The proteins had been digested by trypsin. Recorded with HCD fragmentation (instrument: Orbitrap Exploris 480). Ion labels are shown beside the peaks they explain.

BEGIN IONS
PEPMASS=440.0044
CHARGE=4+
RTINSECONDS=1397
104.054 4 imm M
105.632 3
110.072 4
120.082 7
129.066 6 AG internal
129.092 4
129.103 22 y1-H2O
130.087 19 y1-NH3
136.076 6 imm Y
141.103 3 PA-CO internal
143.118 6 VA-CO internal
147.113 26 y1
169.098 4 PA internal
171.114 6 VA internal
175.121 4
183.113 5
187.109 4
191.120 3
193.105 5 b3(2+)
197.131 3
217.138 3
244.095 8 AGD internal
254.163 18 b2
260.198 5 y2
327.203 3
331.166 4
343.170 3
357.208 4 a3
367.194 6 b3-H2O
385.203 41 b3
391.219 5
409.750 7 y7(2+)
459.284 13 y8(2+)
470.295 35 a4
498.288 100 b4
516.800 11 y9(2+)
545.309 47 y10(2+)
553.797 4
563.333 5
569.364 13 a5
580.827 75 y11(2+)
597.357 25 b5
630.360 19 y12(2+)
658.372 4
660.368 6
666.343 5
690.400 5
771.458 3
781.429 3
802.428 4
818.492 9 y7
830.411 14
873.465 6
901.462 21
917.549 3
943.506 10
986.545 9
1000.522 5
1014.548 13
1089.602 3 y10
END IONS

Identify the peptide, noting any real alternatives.
* RPMLVAGDVYRPAAIK (confidence 99%)

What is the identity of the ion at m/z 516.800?
At m/z 516.800: y9(2+), corresponding to the last 9 residues (DVYRPAAIK), charge 2+.